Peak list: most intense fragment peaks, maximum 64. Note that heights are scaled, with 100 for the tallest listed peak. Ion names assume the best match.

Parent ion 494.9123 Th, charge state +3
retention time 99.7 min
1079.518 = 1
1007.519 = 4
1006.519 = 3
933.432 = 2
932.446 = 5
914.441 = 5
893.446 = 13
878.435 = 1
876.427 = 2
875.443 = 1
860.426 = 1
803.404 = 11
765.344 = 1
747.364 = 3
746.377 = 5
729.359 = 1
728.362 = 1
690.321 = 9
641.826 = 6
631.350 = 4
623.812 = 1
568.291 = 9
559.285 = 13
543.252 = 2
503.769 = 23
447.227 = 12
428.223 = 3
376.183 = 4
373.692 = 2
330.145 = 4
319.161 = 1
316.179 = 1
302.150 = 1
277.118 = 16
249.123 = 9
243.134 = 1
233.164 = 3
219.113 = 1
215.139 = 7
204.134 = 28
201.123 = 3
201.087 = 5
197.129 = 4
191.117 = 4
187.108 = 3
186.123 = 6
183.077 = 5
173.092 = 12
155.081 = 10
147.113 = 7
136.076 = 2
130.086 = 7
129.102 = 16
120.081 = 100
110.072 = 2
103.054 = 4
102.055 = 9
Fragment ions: 102.055 a1; 120.081 F immonium; 129.102 y1-H2O; 130.086 y1-NH3; 147.113 y1; 173.092 a2; 183.077 b2-H2O; 186.123 y2-H2O; 187.108 y2-NH3; 191.117 internal-AF-CO; 201.087 b2; 204.134 y2; 215.139 internal-EL-CO; 219.113 internal-AF; 243.134 internal-EL; 249.123 internal-FE-CO; 277.118 internal-FE; 316.179 y6++; 319.161 y3; 330.145 b3-H2O; 373.692 y7++; 376.183 y4; 428.223 internal-DRVG; 447.227 y8++; 503.769 y9++; 559.285 y10-H2O++; 568.291 y10++; 631.350 y6; 641.826 y11++; 728.362 y7-H2O; 729.359 y7-NH3; 746.377 y7; 875.443 y8-H2O; 876.427 y8-NH3; 893.446 y8
Possible peptides: {"EAFELFDRVGDGK": 0.99}
Molecular formula: C66H99N17O22 | Precursor mass error: +0.0 ppm | Explained intensity: 81% | Protein match: Myosin light chain 6B (MYL6B, P14649) | Precursor neutral mass: 1481.715 Da | Stretches of unproven order: E1-A2, R8-V9

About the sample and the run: Sample from Homo sapiens. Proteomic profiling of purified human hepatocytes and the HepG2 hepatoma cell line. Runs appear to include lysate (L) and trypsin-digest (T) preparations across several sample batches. Sample details: method: Q Exactive, LC-MS/MS. The proteins had been digested by trypsin. Ions fragmented via HCD.